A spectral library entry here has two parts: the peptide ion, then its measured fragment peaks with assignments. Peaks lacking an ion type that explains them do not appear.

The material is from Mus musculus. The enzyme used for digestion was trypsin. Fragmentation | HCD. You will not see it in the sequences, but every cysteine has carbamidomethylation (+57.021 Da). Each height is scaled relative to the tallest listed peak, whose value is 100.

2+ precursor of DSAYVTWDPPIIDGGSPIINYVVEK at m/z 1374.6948
129.102 7 "y1-H2O"
136.076 40 "imm(Y)"
147.113 11 "y1"
159.091 10 "imm(W)"
183.149 9 "internal PI-CO"
185.056 8 "b2-H2O"
201.123 17 "internal VT"
211.144 8 "internal PI"
228.134 6 "internal IN"
235.107 7 "internal AY"
235.144 11 "internal YV-CO"
256.092 53 "b3-H2O"
258.144 14 "y2-H2O"
263.139 14 "internal YV"
274.103 56 "b3"
276.155 11 "y2"
288.134 7 "internal TW"
302.113 10 "internal WD"
308.196 20 "internal PPI"
322.139 16 "internal SAY"
346.175 10 "internal YVT-H2O"
364.186 7 "internal YVT"
375.223 21 "y3"
377.181 7 "internal NYV"
403.161 21 "internal TWD"
409.171 23 "a4"
419.155 10 "b4-H2O"
421.209 10 "internal SAYV"
421.280 20 "internal PPII"
437.166 85 "b4"
474.292 14 "y4"
502.229 15 "internal VTWD"
508.240 11 "a5"
518.225 10 "b5-H2O"
536.235 31 "b5"
536.307 26 "internal PPIID"
619.273 17 "b6-H2O"
637.282 18 "b6"
637.354 11 "y5"
751.399 21 "y6"
805.352 13 "b7-H2O"
864.480 13 "y7"
906.000 100 "y17++"
1074.618 22 "y9"
1275.695 20 "y12"
1390.724 17 "y13"
1503.793 10 "y14"
1810.991 26 "y17"
Estimated confidence: 99%